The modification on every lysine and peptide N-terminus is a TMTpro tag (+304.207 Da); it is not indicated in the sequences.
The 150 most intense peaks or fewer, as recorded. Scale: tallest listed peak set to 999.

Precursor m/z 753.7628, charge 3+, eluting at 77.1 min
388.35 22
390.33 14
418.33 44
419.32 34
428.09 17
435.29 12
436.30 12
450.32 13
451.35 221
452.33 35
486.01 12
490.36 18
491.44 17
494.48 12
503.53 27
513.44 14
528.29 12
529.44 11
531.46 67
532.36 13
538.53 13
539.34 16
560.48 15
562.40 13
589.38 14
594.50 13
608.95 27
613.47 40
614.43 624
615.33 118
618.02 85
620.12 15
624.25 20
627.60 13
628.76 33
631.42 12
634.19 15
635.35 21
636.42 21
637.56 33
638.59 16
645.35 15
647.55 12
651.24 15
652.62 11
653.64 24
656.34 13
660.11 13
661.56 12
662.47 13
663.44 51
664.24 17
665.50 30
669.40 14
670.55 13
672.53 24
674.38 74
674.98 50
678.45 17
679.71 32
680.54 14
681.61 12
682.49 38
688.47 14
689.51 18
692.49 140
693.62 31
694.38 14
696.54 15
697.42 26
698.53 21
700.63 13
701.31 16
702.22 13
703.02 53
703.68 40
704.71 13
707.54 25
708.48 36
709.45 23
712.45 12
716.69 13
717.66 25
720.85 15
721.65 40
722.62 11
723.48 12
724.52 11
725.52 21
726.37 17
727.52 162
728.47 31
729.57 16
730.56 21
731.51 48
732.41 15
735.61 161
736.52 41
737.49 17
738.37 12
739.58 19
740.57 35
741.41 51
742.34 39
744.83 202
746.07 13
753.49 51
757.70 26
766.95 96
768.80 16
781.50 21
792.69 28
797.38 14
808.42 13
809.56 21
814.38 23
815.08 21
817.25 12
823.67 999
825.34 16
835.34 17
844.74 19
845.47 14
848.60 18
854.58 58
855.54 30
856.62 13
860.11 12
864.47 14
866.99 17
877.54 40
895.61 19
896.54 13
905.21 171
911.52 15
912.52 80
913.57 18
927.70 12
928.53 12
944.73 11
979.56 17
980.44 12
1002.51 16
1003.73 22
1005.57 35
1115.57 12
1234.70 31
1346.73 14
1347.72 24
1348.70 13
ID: IISMQQGGDLGQIYK
Probability: 99%
Not ruled out: none
Chemical formula: C88[13C]14H169N21[15N]4O29S | Calculated mass: 2258.2590 Da | Precursor error: +3.4 ppm | Bond coverage: 10 of 14 | Protein match: Arginine kinase 1 (Argk1, P48610) | Location: 230-244 | Neutral mass: 2258.267 Da | Stretches of unproven order: S3-Q5, G7-D9
Labelled peaks:
418.33	b(1)
451.35	y(1)
452.33	y(1) iso1
531.46	b(2)
532.36	b(2) iso1
614.43	y(2)
615.33	y(2) iso1
618.02	b(9)(2+)
674.38	b(10)(2+)
703.02	b(11)(2+)
727.52	y(3)
728.47	y(3) iso1
731.51	b(4)-18
732.41	b(4)-18 iso1
766.95	b(12)(2+)
823.67	b(13)(2+)
877.54	b(5)
905.21	b(14)(2+)
912.52	y(5)
913.57	y(5) iso1
1005.57	b(6)
1234.70	b(9)
1347.72	b(10)
1348.70	b(10) iso1

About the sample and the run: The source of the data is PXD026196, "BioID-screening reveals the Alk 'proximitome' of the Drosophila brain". This sample is of Drosophila melanogaster origin. The sample: material: larval brain; extract: streptavidin pull-down of biotinylated proteins. The sample was digested using trypsin. The fragmentation method was CID, and the measurements were made on Orbitrap Fusion Lumos. Fragment m/z values are accurate only to about 0.5.